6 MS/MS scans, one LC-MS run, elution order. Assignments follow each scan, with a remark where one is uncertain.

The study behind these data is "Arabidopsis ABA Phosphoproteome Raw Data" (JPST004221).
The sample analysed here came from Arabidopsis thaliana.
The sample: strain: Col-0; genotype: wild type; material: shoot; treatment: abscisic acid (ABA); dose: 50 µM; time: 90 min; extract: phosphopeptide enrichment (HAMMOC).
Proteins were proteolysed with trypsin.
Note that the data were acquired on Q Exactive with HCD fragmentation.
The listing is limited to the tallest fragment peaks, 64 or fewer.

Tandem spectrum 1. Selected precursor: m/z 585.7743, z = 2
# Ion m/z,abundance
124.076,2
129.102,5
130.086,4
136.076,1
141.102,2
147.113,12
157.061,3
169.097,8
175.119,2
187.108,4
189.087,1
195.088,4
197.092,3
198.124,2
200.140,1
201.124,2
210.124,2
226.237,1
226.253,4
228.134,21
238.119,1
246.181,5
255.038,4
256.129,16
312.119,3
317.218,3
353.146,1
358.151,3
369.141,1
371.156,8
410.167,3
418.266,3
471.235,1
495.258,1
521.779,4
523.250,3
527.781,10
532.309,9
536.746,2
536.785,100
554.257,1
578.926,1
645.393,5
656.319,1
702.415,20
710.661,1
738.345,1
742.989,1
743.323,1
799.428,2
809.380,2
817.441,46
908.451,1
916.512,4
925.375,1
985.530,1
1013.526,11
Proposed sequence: S(ph)SVDGLNTAVK, weak, 55% / SS(ph)VDGLNTAVK, weak, 45%
Fragment annotation, assuming the first: {"129.102": "y1-H2O+", "130.086": "y1-NH3+", "147.113": "y1+", "157.061": "b2-H3PO4+", "169.097": "internal SV-H2O", "187.108": "internal SV", "200.140": "internal LN-CO", "228.134": "internal LN", "246.181": "y2+", "255.038": "b2+", "256.129": "b3-H3PO4+", "317.218": "y3+", "371.156": "b4-H3PO4+", "418.266": "y4+", "532.309": "y5+", "536.785": "p-H3PO4++", "645.393": "y6+", "702.415": "y7+", "799.428": "y8-H2O+", "817.441": "y8+", "916.512": "y9+", "925.375": "b9+", "985.530": "y10-H2O+"}

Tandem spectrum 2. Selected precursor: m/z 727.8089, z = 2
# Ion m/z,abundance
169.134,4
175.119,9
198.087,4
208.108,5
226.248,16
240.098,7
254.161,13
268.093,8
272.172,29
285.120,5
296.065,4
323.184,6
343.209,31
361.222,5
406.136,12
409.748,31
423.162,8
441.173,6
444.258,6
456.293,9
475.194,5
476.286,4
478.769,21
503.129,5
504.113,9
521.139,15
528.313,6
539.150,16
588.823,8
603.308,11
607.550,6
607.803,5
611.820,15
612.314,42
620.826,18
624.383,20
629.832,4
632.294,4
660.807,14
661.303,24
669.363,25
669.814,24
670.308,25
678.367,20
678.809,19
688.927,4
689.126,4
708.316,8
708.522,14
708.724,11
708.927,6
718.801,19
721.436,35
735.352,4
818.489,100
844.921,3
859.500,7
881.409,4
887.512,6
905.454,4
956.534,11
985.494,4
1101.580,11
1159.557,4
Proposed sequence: QS(ph)SSS(ph)PPPALAPR, strong, 95%
Bonds covered: 9 of 12
Fragment annotation: {"175.119": "y1+", "198.087": "b2-H3PO4+", "254.161": "y2-H2O+", "272.172": "y2+", "285.120": "b3-H3PO4+", "296.065": "b2+", "343.209": "y3+", "361.222": "y7++", "409.748": "y8++", "444.258": "y9-H3PO4++", "456.293": "y4+", "476.286": "internal PPPAL", "539.150": "b5-H3PO4+", "624.383": "y6+", "718.801": "p-H2O++", "721.436": "y7+", "818.489": "y8+", "887.512": "y9-H3PO4+", "985.494": "y9+", "1159.557": "y11+"}

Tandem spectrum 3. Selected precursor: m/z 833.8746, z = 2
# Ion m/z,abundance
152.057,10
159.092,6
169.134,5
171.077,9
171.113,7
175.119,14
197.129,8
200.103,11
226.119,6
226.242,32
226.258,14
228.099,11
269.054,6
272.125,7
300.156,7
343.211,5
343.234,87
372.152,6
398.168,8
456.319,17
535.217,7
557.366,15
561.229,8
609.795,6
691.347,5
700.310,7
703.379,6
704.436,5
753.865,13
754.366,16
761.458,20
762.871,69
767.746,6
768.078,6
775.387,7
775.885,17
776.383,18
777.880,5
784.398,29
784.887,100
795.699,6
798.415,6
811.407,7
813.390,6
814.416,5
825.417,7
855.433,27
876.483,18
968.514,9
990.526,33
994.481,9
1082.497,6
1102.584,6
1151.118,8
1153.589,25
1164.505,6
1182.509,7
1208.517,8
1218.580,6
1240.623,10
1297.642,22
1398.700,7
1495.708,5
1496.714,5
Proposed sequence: TS(ph)TGSYNDGFTLPVK, moderate, 70% / T(ph)STGSYNDGFTLPVK, very weak, 25%
From protein: BRI1 kinase inhibitor 1 (BKI1, Q9FMZ0)
Fragment annotation, assuming the first: {"169.134": "internal PV-CO", "171.077": "b2-H3PO4+", "197.129": "internal PV", "269.054": "b2+", "272.125": "b3-H3PO4+", "343.234": "y3+", "456.319": "y4+", "557.366": "y5+", "704.436": "y6+", "761.458": "y7+", "784.887": "p-H3PO4++", "876.483": "y8+", "990.526": "y9+", "1153.589": "y10+", "1240.623": "y11+", "1297.642": "y12+", "1398.700": "y13+"}

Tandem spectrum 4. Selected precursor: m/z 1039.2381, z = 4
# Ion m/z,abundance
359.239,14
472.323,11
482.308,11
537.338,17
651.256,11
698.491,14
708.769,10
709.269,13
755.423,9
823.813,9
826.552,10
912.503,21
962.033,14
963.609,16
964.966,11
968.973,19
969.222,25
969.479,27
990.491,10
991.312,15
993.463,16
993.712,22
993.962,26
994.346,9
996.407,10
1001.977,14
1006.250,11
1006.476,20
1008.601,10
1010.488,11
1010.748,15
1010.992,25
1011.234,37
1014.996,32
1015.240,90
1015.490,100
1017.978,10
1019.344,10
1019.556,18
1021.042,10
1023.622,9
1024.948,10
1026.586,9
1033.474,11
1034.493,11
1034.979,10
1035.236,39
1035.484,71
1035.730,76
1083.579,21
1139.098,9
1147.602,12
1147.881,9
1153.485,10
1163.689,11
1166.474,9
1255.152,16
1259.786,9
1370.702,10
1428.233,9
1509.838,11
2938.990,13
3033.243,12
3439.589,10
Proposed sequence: S(ph)PSQVHHYGNNNTESQQQDVSNLSTSAAEHQILILAR, moderate, 80% / SPS(ph)QVHHYGNNNTESQQQDVSNLSTSAAEHQILILAR, very weak, 5%
Fragment annotation, assuming the first: {"359.239": "y3+", "472.323": "y4+", "482.308": "y8++", "651.256": "b11++", "698.491": "y6+", "755.423": "y14++", "826.552": "y7+", "912.503": "y17++", "962.033": "y18++", "963.609": "y8+", "1019.556": "y19++", "1034.979": "p-NH3++++", "1035.236": "p-NH3++++ isotope", "1035.484": "p-NH3++++ 2nd isotope", "1035.730": "p-NH3++++ 3rd isotope", "1083.579": "y20++", "1139.098": "y21-NH3++", "1147.602": "y21++", "1163.689": "y10+", "1255.152": "y23++", "1509.838": "y14+"}

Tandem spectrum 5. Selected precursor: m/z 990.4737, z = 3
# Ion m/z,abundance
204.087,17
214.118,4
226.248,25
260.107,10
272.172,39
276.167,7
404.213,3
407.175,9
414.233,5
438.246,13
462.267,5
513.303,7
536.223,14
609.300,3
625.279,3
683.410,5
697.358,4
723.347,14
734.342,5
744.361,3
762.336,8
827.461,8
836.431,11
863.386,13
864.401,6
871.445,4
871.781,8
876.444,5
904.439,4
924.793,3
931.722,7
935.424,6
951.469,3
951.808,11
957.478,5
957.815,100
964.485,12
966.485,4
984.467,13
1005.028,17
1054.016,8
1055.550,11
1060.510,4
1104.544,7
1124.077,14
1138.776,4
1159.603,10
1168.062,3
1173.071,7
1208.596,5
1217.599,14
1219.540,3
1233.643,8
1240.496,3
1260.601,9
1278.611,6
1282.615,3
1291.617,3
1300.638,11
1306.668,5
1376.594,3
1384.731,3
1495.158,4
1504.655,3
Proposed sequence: VC(cam)FFAHTPEELRPLYASTGSAVPS(ph)PR, very strong, 99%
Bonds covered: 13 of 25
Fragment annotation: {"260.107": "b2+", "272.172": "y2+", "407.175": "b3+", "438.246": "y4-H3PO4+", "536.223": "y4+", "625.279": "b5+", "734.342": "a6+", "744.361": "b12++", "762.336": "b6+", "827.461": "y16-H3PO4++", "863.386": "b7+", "876.444": "y16++", "957.478": "b16-H2O++", "957.815": "p-H3PO4+++", "966.485": "b16++", "984.467": "p-H2O+++", "1005.028": "y19-H3PO4++", "1054.016": "y19++", "1055.550": "y20-H3PO4++", "1060.510": "b18++", "1104.544": "y20++", "1124.077": "y21-H3PO4++", "1159.603": "y22-H3PO4++", "1168.062": "b21++", "1173.071": "y21++", "1208.596": "y22++", "1217.599": "b22++", "1300.638": "b24-H3PO4++", "1306.668": "y24-H3PO4++", "1384.731": "y14-H3PO4+"}

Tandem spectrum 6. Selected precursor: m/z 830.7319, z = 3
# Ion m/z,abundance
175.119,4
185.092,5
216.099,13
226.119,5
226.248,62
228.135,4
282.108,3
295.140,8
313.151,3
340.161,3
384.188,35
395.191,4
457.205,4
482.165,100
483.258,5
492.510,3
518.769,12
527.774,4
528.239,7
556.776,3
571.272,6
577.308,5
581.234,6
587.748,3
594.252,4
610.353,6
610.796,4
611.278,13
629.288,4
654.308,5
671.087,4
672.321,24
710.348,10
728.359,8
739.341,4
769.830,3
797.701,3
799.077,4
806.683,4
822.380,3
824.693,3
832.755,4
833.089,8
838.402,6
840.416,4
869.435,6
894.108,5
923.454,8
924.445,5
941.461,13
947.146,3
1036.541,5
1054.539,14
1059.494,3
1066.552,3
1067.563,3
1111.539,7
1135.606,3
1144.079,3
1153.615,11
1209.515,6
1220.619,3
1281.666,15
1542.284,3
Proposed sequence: DPSLSATPATLVQPSSNAATVPAGS(ph)A, strong, 90%
Bonds covered: 9 of 25
Fragment annotation: {"185.092": "a2+", "216.099": "y3-H3PO4+", "226.119": "internal QP", "228.135": "internal VQ", "282.108": "b3-H2O+", "295.140": "internal QPS-H2O", "313.151": "internal QPS", "384.188": "y5-H3PO4+", "395.191": "b4-H2O+", "457.205": "internal PSSNA", "482.165": "y5+", "483.258": "y6-H3PO4+", "528.239": "internal PSSNAA", "571.272": "b6+", "581.234": "y6+", "610.353": "internal PATLVQ", "654.308": "b7-H2O+", "672.321": "b7+", "840.416": "b9+", "923.454": "b10-H2O+", "941.461": "b10+", "1036.541": "b11-H2O+", "1054.539": "b11+", "1111.539": "y13-H3PO4+", "1135.606": "b12-H2O+", "1153.615": "b12+", "1209.515": "y13+", "1281.666": "b13+"}